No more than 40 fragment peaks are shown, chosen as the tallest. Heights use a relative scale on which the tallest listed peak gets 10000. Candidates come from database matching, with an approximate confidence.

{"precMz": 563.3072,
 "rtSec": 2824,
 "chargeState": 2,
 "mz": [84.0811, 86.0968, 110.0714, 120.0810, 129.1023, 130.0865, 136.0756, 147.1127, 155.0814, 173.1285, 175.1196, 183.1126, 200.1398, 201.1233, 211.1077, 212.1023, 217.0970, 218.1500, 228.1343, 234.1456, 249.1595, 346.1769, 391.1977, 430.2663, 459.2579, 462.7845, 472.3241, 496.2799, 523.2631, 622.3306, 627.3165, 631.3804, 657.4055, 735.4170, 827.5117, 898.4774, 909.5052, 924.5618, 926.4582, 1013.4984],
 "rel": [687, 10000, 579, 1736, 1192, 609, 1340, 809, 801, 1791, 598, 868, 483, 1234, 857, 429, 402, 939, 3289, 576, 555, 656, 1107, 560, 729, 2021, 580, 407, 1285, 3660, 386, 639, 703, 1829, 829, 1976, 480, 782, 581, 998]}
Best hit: LNYIVSNFR
Match confidence: 99%
Other contenders: none found
Elemental formula: C52H80N14O14
Explained intensity: 56%
Cleavages seen: 5 of 8
Precursor neutral mass: 1124.600 Da
Fragment ions:
86.0968 → immonium L/I
622.3306 → y(5)
228.1343 → b(2)
898.4774 → y(7)
735.4170 → y(6)
120.0810 → immonium F
136.0756 → immonium Y
523.2631 → y(4)
391.1977 → b(3)
211.1077 → b(2)-17
175.1196 → y(1)
200.1398 → a(2)
Another precursor seems to contribute: VTPGLNAIALR [z=2] - b(2) 201.1233, y(4) 472.3241, y(6) 657.4055, y(8) 827.5117, y(9) 924.5618

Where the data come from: Species sampled: Maribacter sp. MAR_2009_72. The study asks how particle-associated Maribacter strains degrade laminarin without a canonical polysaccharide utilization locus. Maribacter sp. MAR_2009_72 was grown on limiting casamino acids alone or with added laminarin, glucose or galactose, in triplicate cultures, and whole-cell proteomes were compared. Sample conditions: strain: MAR_2009_72 (DSM 29384); material: cells; medium: HaHa_100V with 0.3 g/L casamino acids; treatment: galactose; dose: 2 g/L; time: harvest at OD600 0.25. The proteins underwent trypsin digestion. Fragmentation: HCD; instrument: Q Exactive HF.